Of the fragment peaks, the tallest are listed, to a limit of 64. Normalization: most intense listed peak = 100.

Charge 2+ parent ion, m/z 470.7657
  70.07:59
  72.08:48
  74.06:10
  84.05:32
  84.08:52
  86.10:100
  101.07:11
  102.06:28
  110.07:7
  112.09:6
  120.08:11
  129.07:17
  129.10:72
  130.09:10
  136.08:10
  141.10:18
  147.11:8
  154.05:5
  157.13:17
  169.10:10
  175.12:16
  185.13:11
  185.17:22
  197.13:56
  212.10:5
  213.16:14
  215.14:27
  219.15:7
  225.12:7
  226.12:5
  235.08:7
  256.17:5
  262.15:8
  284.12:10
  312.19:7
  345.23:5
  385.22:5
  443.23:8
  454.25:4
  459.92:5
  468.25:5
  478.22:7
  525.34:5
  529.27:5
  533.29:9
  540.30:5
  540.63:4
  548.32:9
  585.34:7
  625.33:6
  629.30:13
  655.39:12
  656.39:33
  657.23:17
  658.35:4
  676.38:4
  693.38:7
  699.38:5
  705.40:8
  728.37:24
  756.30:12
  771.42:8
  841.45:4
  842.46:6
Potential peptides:
  VLVADNGPR (98%)
Mods: none; Elemental formula: C40H69N13O13; Calculated mass: 939.5138 Da; Precursor mass error: +3.3 ppm; Explained intensity: 32%; Order not shown by the fragments: A4-D5, N6-P8
Fragment ions:
ion	m/z
immonium P	70.07
immonium V	72.08
immonium L/I	86.10
immonium R-NH3	112.09
y1	175.12
a2	185.17
b2	213.16
y4	443.23
y6	629.30
y7	728.37
y8	841.45

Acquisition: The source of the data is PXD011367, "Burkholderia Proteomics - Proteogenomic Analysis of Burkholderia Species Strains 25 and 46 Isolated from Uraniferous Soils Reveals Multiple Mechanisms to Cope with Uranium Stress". The analysed material came from Burkholderia sp. H5.7(2011). Recorded for this sample: strain: SRS-46; genome: SAMN08567954; material: cells; treatment: untreated (no uranium); dose: 0 µM uranium; time: 1 day; medium: 4 M medium with 0.04% yeast extract. Protein cleavage by trypsin. Instrument used: Q Exactive.